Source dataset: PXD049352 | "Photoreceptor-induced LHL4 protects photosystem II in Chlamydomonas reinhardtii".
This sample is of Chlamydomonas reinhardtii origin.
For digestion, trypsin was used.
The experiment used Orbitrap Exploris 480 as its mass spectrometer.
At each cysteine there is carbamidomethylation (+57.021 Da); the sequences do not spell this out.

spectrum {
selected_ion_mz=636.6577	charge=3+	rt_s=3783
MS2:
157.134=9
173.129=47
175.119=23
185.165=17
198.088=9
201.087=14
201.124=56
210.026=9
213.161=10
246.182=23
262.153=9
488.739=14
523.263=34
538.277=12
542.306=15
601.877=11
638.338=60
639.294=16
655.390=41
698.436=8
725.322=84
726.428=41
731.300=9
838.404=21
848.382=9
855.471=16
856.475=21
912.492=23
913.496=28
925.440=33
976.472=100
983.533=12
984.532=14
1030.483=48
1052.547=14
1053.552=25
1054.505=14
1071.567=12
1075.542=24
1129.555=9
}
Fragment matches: y1+ at 175.119 | y2+ at 262.153 | y4+ at 523.263 | y6+ at 725.322 | y7+ at 838.404 | y8+ at 925.440 | b5+ at 542.306 | b6+ at 655.390 | b7+ at 726.428 | b8+ at 855.471 | b9+ at 912.492 | b10+ at 983.533 | b11-H2O+ at 1052.547 | a7+ at 698.436 | b10+ 13C at 984.532
Match: RVQASLAEGASLSDAW(kyn)SR
How sure: 0.85
Other contenders: other (prob. 0.15)
Modified residues: oxidation to kynurenine on W16 | Calculated mass: 1906.9497 Da | Intensity explained: 39% | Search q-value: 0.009 | Source protein: Photosystem II CP47 reaction center protein (psbB, P37255) | Protein positions: 287-304 | Taxon: Chlamydomonas reinhardtii